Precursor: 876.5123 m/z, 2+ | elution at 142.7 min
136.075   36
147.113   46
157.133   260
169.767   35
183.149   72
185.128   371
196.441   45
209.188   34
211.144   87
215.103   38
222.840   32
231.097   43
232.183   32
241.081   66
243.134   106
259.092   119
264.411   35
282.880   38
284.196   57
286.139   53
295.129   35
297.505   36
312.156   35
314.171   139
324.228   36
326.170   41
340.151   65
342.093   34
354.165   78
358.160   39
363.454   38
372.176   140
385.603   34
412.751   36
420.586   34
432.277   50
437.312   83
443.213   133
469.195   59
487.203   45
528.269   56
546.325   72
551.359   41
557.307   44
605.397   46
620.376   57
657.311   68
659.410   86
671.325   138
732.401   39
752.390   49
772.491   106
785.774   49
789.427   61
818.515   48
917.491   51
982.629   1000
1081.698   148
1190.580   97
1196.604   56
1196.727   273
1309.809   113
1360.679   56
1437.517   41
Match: ALEELDVPILLNSVVK, confident
Modifications: none
Chemical formula: C80H138N18O25
Monoisotopic mass: 1751.0081 Da
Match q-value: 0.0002
Taxon: Sparus aurata
Observed mass: 1751.010 Da
Ions assigned:
147.113,y(1)
157.133,a(2)
183.149,int(PI-CO)
185.128,b(2)
211.144,int(PI)
215.103,int(DV)
231.097,int(EE-CO)
241.081,int(EE-H2O)
243.134,int(LE)
259.092,int(EE)
312.156,int(DVP)
314.171,b(3)
324.228,int(PIL)
340.151,int(ELD-H2O)
354.165,int(LEE-H2O)
358.160,int(ELD)
372.176,int(LEE)
432.277,y(4)
437.312,int(PILL)
443.213,b(4)
487.203,int(EELD)
546.325,y(5)
551.359,int(PILLN)
659.410,y(6)
671.325,b(6)
752.390,b(7)-H2O
772.491,y(7)
982.629,y(9)
1081.698,y(10)
1196.727,y(11)
1309.809,y(12)

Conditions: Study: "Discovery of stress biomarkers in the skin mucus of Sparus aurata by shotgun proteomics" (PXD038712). Taxonomy: Sparus aurata. Sample details: material: skin mucus; treatment: hypoxia. Peptides were generated by digestion with trypsin. For these measurements the instrument was Q Exactive.